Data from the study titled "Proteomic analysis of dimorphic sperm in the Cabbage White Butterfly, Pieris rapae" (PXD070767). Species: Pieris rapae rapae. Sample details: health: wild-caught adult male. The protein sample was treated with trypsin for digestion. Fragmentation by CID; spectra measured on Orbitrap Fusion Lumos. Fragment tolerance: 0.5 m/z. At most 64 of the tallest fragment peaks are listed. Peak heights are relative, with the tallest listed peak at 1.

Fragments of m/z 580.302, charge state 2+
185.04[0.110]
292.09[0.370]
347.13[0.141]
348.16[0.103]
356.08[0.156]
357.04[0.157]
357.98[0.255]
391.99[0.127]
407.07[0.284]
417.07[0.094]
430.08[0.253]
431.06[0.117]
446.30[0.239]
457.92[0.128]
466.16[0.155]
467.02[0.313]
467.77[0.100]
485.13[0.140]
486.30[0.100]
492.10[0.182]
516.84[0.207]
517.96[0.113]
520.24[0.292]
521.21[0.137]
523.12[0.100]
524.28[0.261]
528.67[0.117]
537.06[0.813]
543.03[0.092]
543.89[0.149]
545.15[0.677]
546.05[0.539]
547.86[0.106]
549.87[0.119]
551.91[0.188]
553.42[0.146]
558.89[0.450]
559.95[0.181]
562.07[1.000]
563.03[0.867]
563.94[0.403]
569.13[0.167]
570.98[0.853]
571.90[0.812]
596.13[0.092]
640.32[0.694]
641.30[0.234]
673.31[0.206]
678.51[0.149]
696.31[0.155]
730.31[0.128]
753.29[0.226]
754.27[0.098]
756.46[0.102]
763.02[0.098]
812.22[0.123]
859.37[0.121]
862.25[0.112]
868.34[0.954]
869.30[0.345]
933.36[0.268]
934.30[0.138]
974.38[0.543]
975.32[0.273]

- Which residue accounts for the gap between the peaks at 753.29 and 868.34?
  The gap amounts to 115.05; the matching residue is aspartate (D) at residue mass 115.03.

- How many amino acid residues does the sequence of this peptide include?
  The peptide has 10 residues.

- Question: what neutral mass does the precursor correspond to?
  Neutral mass = 2 × (m/z − 1.00728) = 1158.589 Da.

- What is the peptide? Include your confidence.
  1) YQDLPLPADK (0.98)

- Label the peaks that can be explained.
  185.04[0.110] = none
292.09[0.370] = b2
347.13[0.141] = none
348.16[0.103] = none
356.08[0.156] = none
357.04[0.157] = none
357.98[0.255] = none
391.99[0.127] = none
407.07[0.284] = b3
417.07[0.094] = none
430.08[0.253] = y4
431.06[0.117] = none
446.30[0.239] = none
457.92[0.128] = none
466.16[0.155] = none
467.02[0.313] = none
467.77[0.100] = none
485.13[0.140] = none
486.30[0.100] = none
492.10[0.182] = a4
516.84[0.207] = none
517.96[0.113] = none
520.24[0.292] = b4
521.21[0.137] = b4+i
523.12[0.100] = none
524.28[0.261] = none
528.67[0.117] = none
537.06[0.813] = none
543.03[0.092] = none
543.89[0.149] = none
545.15[0.677] = none
546.05[0.539] = none
547.86[0.106] = none
549.87[0.119] = none
551.91[0.188] = none
553.42[0.146] = none
558.89[0.450] = none
559.95[0.181] = none
562.07[1.000] = none
563.03[0.867] = none
563.94[0.403] = none
569.13[0.167] = none
570.98[0.853] = precursor-18^2
571.90[0.812] = none
596.13[0.092] = none
640.32[0.694] = y6
641.30[0.234] = y6+i
673.31[0.206] = none
678.51[0.149] = none
696.31[0.155] = none
730.31[0.128] = b6
753.29[0.226] = y7
754.27[0.098] = y7+i
756.46[0.102] = none
763.02[0.098] = none
812.22[0.123] = none
859.37[0.121] = none
862.25[0.112] = none
868.34[0.954] = y8
869.30[0.345] = y8+i
933.36[0.268] = none
934.30[0.138] = none
974.38[0.543] = none
975.32[0.273] = none